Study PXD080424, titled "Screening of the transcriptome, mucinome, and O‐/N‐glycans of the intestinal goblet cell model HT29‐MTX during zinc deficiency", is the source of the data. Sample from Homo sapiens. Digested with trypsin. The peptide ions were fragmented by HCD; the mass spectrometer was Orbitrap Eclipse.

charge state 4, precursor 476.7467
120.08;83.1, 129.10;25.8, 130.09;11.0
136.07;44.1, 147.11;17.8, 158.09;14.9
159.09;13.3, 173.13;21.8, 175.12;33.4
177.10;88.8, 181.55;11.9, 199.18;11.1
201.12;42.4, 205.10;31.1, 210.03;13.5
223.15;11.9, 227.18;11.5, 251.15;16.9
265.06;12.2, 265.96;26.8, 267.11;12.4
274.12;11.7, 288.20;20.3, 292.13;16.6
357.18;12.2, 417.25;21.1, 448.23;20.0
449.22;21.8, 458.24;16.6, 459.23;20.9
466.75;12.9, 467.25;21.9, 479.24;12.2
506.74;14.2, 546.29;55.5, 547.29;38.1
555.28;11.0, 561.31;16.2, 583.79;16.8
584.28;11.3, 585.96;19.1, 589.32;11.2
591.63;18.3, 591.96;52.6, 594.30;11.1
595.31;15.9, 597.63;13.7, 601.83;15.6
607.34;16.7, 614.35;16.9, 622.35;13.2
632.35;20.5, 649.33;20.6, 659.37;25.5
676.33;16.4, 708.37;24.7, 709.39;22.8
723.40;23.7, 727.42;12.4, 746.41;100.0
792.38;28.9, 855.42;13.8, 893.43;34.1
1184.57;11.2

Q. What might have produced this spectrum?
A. IQDLHLPGHTC(+57.02)ALSWR (almost certain)

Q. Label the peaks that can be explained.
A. 893.43 y7, 175.12 y1, 792.38 y6, 649.33 y11++, 632.35 y5, 448.23 y3, 614.35 y5-H2O, 583.79 y10-H2O++, 458.24 int ALSW, 561.31 y4, 158.09 y1-NH3, 506.74 y8-H2O++, 597.63 y15+++, 159.09 imm(W), 357.18 b3, 584.28 y10-NH3++, 589.32 b5-H2O, 1184.57 y10
Apparently also in the isolation window: GFSLEELR (2+), giving 205.10 b2, 288.20 y2, 417.25 y3, 546.29 y4, 659.37 y5, 746.41 y6